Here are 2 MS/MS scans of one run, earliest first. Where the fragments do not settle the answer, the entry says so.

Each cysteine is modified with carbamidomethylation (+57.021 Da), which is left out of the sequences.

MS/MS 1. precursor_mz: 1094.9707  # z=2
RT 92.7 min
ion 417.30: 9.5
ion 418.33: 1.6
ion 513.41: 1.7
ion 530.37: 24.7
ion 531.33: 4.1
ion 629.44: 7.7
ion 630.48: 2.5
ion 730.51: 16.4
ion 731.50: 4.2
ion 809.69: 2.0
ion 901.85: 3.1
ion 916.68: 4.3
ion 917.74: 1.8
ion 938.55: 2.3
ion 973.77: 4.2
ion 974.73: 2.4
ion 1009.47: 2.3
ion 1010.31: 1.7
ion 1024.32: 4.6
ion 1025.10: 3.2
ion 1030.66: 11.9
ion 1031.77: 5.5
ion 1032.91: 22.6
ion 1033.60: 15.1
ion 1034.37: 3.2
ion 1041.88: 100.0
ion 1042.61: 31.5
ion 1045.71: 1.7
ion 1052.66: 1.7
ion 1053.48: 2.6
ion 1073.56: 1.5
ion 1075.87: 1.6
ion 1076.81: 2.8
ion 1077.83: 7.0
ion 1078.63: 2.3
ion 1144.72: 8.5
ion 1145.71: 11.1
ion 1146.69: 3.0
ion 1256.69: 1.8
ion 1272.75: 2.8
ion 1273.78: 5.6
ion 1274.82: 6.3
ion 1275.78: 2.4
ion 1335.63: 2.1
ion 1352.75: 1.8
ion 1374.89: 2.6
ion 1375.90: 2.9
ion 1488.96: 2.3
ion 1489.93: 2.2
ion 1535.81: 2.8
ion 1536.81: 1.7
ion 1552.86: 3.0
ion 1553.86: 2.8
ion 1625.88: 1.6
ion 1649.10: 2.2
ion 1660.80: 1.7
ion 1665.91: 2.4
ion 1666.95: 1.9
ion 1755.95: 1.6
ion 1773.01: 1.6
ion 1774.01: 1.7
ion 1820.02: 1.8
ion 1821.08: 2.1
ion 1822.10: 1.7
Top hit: VYCDM(+31.99)NTENGGWTVIQNR
Confidence in the match: strong, 85%
Other possibilities: none close
Modifications: dioxidation on M5 | Precursor mass error: -2.1 ppm | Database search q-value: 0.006 | Observed mass: 2187.927 Da | Stretches of unproven order: V1-M5, Q16-R18
Assigned peaks: 417.30: y3, 530.37: y4, 629.44: y5, 730.51: y6, 916.68: y7, 973.77: y8, 1030.66: y9, 1144.72: y10, 1273.78: y11, 1374.89: y12, 1488.96: y13, 418.33: y3 iso1, 531.33: y4 iso1, 630.48: y5 iso1, 731.50: y6 iso1, 917.74: y7 iso1, 974.73: y8 iso1, 1031.77: y9 iso1, 1375.90: y12 iso1, 1489.93: y13 iso1

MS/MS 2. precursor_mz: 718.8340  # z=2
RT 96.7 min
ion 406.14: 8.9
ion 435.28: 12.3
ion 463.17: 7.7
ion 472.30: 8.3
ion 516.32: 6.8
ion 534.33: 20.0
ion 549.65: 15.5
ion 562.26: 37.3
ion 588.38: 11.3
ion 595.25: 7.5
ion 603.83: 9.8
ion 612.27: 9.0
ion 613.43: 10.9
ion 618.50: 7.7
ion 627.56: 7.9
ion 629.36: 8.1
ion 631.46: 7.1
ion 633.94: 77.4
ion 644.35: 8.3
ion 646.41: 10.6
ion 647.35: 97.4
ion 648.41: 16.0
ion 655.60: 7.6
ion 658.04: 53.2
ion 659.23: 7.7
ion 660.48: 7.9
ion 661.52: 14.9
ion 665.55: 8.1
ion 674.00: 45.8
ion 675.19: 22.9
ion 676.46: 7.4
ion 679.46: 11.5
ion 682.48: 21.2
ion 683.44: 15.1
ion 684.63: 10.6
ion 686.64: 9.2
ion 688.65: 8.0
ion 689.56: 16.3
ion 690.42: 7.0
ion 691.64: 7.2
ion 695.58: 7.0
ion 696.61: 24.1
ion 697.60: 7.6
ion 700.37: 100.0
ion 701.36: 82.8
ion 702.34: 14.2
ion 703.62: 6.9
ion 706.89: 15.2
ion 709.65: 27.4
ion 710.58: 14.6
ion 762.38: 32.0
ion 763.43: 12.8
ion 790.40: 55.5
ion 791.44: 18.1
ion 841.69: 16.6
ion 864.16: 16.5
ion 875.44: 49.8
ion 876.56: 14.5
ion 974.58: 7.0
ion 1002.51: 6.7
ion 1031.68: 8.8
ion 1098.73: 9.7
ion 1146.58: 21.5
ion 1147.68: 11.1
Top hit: FE(+14.02)DGVLDPDYPR
Confidence in the match: moderate, 80%
Other possibilities: FED(+14.02)GVLDPDYPR [very weak, 10%]
Observed mass: 1435.653 Da
Assigned peaks for the leading candidate: 435.28: y3, 647.35: y5, 762.38: y6, 875.44: y7, 974.58: y8, 1031.68: y9, 516.32: y9 2+, 1146.58: y10, 406.14: b3, 463.17: b4, 562.26: b5, 790.40: b7, 1002.51: b9, 629.36: y5-H2O, 534.33: a5, 648.41: y5 iso1, 763.43: y6 iso1, 791.44: b7 iso1, 876.56: y7 iso1, 1147.68: y10 iso1

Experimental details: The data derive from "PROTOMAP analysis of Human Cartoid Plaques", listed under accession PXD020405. The biological material was derived from Homo sapiens. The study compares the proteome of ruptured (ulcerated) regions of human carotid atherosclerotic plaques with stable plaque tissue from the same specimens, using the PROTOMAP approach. Conditions of this sample: material: carotid atherosclerotic plaque tissue; clinical group: carotid atherosclerosis; method: SDS-PAGE in-gel tryptic digest, label-free LC-MS/MS; fraction: gel band 11. The peptides come from proteins digested with trypsin. How were the ions fragmented? By CID. Fragment tolerance: 0.5 m/z.